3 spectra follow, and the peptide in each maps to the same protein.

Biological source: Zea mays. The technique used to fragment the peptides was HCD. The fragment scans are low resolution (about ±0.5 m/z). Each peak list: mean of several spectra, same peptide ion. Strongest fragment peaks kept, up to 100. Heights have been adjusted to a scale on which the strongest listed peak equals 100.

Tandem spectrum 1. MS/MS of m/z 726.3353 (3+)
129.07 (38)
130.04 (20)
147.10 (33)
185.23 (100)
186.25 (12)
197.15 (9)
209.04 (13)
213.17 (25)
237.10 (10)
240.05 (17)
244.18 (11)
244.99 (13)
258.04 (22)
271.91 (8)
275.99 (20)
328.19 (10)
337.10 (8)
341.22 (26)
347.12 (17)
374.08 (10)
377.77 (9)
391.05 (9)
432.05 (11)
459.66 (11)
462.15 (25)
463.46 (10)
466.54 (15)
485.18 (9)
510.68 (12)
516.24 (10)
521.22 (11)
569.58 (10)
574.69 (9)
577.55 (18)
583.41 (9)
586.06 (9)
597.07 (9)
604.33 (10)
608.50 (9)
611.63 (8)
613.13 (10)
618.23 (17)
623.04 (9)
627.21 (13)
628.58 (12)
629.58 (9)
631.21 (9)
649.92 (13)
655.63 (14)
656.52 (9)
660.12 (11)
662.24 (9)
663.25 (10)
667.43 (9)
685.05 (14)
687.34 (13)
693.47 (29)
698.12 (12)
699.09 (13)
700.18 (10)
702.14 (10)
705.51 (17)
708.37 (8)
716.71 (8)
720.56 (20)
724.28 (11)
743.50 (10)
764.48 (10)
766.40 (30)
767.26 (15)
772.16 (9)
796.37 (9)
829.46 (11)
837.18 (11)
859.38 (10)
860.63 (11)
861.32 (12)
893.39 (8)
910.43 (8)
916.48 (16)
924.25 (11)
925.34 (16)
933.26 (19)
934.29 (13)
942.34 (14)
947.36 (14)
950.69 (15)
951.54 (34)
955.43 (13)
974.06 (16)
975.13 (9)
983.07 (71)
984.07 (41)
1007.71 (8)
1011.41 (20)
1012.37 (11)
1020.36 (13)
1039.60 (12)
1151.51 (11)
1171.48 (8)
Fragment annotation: 129.07 -> y1-H2O, 147.10 -> y1, 185.23 -> a2, 213.17 -> b2, 275.99 -> y2, 328.19 -> b3, 347.12 -> y3, 462.15 -> y4, 618.23 -> y11²⁺ or b11-H2O²⁺, 627.21 -> b11²⁺, 720.56 -> precursor-H2O³⁺, 724.28 -> y6, 796.37 -> y14²⁺, 837.18 -> y7, 924.25 -> y8, 925.34 -> y16²⁺ or b8-NH3, 942.34 -> b8 or b17-H2O²⁺, 951.54 -> b17²⁺, 983.07 -> y17²⁺, 1011.41 -> y9, 1012.37 -> y9 isotope, 1039.60 -> y18²⁺
Peptide: VIDEEKEVSHSSLM(+15.99)DDAEK (prob. 0.99)

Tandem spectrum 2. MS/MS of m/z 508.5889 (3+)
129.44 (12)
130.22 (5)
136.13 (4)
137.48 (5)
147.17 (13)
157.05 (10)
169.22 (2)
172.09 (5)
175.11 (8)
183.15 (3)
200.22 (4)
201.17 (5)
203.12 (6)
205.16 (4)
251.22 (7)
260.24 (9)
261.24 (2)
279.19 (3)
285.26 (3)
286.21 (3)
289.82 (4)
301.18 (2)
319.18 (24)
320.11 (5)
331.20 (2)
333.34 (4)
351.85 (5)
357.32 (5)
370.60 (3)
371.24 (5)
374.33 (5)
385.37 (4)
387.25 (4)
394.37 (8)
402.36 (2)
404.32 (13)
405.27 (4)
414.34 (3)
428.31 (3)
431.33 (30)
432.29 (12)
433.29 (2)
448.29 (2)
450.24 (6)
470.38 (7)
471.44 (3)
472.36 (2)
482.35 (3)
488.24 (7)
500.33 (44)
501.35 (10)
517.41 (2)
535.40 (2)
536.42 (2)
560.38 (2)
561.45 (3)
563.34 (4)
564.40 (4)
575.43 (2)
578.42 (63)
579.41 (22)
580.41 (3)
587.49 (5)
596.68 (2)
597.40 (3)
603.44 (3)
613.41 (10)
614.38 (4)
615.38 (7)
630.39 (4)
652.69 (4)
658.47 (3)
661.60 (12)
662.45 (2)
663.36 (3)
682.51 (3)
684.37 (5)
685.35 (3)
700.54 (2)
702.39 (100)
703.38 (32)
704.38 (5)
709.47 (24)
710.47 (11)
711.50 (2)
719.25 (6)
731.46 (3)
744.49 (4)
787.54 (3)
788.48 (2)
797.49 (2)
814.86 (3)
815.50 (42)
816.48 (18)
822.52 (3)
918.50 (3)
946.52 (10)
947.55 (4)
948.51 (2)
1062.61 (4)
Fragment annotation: 147.17 -> y1, 175.11 -> a2, 203.12 -> b2, 260.24 -> y2, 357.32 -> y3-NH3, 374.33 -> y3, 414.34 -> y4-NH3, 431.33 -> y4, 432.29 -> y4 isotope, 488.24 -> b4, 560.38 -> y5-H2O, 578.42 -> y5, 579.41 -> y5 isotope, 661.60 -> y11²⁺, 702.39 -> b6, 703.38 -> b6 isotope, 709.47 -> y6, 710.47 -> y6 isotope, 815.50 -> b7, 816.48 -> b7 isotope, 822.52 -> y7, 946.52 -> b8, 947.55 -> b8 isotope
Peptide: SDERVDIMFGNIK (prob. 0.99)

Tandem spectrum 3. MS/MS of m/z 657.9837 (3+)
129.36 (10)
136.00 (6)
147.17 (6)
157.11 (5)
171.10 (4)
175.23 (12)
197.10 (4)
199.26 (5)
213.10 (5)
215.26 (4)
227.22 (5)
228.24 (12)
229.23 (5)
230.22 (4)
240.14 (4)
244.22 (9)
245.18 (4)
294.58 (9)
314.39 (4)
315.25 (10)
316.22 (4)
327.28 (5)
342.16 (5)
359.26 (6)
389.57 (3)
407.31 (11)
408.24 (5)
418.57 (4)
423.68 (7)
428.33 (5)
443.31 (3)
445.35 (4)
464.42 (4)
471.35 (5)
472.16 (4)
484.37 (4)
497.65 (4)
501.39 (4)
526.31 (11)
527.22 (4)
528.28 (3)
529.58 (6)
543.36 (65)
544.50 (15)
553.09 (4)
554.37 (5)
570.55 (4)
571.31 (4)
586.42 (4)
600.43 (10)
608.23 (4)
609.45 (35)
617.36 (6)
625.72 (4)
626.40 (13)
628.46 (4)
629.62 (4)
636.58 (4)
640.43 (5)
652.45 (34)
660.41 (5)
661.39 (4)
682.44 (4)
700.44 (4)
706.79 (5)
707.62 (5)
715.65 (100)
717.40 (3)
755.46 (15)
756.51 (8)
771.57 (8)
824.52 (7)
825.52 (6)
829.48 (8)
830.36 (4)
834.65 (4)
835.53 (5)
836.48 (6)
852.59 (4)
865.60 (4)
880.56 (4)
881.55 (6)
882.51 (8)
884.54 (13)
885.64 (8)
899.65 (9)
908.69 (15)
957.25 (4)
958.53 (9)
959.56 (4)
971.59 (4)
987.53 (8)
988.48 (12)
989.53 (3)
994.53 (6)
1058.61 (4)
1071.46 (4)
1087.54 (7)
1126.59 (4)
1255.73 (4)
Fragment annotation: 175.23 -> y1, 227.22 -> b2-NH3, 244.22 -> b2, 315.25 -> b3, 428.33 -> b4, 526.31 -> b5-NH3, 527.22 -> b5-NH3 isotope, 543.36 -> b5, 544.50 -> b5 isotope, 609.45 -> y9²⁺, 628.46 -> b11²⁺, 640.43 -> b6, 652.45 -> precursor-H2O³⁺, 700.44 -> y5-NH3, 715.65 -> y11²⁺, 717.40 -> y5, 755.46 -> b7, 756.51 -> b7 isotope, 884.54 -> b8, 885.64 -> b8 isotope, 899.65 -> b15²⁺ or y15-H2O²⁺, 908.69 -> y15²⁺, 958.53 -> y7-NH3, 959.56 -> y7-NH3 isotope, 1126.59 -> b10, 1255.73 -> b11
Peptide: RSALDPDEIEEEQRER (prob. 0.99)

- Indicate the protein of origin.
  FACT complex subunit SPT16 (SPT16, Q8H6B1).

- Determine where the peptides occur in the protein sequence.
  VIDEEKEVSHSSLMDDAEK (217-235), SDERVDIMFGNIK (699-711), RSALDPDEIEEEQRER (762-777).

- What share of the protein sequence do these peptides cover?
  Coverage: 48 of 1055 residues, 5%.